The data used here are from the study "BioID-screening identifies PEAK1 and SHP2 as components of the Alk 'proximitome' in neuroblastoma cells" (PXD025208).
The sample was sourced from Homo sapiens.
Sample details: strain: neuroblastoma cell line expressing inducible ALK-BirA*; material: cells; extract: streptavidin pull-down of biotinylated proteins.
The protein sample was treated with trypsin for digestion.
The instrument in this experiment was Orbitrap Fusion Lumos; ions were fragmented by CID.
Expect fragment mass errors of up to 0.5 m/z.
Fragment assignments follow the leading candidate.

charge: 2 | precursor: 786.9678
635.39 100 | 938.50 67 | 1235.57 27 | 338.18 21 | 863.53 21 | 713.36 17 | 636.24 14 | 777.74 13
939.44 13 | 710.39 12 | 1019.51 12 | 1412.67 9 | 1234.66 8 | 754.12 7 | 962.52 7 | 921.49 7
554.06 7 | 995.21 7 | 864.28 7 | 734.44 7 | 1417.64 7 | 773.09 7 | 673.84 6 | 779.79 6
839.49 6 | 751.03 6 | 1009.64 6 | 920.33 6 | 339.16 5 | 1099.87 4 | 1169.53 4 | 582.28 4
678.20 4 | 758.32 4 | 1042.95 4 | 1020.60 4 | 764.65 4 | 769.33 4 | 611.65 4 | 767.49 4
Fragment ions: 635.39 (y3); 734.44 (y4); 863.53 (y5); 962.52 (y6); 1019.51 (y7); 673.84 (y10++); 710.39 (b7); 839.49 (b8); 938.50 (b9); 338.18 (b3-NH3); 921.49 (b9-NH3); 777.74 (prec-H2O++); 636.24 (y3 iso1); 939.44 (b9 iso1); 1020.60 (y7 iso1)
Match: LLQAQGVEVPSK(tmtpro) (prob. 99%)
Mods: a TMTpro tag on K12; Calculated monoisotopic mass: 1571.9207 Da; Precursor error: +0.2 ppm; Cleavages seen: 6 of 11; Protein's organism: Homo sapiens; Neutral mass: 1571.921 Da; Order not fixed by the main ion series: Q3-Q5, P10-K12